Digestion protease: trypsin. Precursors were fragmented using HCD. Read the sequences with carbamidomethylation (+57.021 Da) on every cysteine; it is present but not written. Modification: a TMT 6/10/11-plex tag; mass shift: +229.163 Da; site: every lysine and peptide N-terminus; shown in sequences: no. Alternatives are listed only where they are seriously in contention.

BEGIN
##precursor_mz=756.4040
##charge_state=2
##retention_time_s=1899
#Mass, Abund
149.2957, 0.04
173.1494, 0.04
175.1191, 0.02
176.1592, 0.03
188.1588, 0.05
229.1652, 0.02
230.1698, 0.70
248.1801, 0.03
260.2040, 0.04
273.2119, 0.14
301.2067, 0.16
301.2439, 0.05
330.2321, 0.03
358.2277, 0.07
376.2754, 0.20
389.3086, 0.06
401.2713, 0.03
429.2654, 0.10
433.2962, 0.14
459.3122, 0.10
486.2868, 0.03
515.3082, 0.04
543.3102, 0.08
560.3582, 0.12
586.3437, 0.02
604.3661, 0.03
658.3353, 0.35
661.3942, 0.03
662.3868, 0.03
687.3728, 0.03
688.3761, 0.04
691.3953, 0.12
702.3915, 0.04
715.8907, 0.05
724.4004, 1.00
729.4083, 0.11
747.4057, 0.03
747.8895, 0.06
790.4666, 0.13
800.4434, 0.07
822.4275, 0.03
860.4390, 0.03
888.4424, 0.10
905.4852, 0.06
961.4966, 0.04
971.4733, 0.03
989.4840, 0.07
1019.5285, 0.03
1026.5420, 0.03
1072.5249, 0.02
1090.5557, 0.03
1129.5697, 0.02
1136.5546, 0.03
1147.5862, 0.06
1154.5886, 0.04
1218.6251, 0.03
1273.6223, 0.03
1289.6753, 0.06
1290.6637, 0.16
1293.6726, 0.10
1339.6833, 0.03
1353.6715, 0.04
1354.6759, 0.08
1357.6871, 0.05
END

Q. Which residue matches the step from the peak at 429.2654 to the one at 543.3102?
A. A residue mass of 114.0429, that of asparagine (N), matches the observed gap of 114.0448.

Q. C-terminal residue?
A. Lysine (K)

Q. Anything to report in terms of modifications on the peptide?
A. Affirmative: oxidation on M8.

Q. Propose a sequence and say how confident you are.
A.
  AQNDVMTM[+15.9949]K, high

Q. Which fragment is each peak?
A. 230.1698 cleaved tag; 273.2119 a(1); 301.2067 b(1); 376.2754 y(1); 401.2713 a(2); 429.2654 b(2); 459.3122 y(2)-CH4SO; 515.3082 a(3); 543.3102 b(3); 560.3582 y(3)-CH4SO; 658.3353 b(4); 691.3953 y(4)-CH4SO; 724.4004 precursor-CH4SO++; 747.8895 precursor-NH3++; 790.4666 y(5)-CH4SO; 888.4424 b(6); 961.4966 a(7); 971.4733 b(7)-H2O; 989.4840 b(7); 1072.5249 b(8)-CH4SO

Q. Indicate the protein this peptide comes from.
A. B-cell receptor-associated protein 29 (Bcap29, Q61334, Mus musculus), residues 200 to 208.

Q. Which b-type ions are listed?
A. b1, b2, b3, b4, b6 and b7.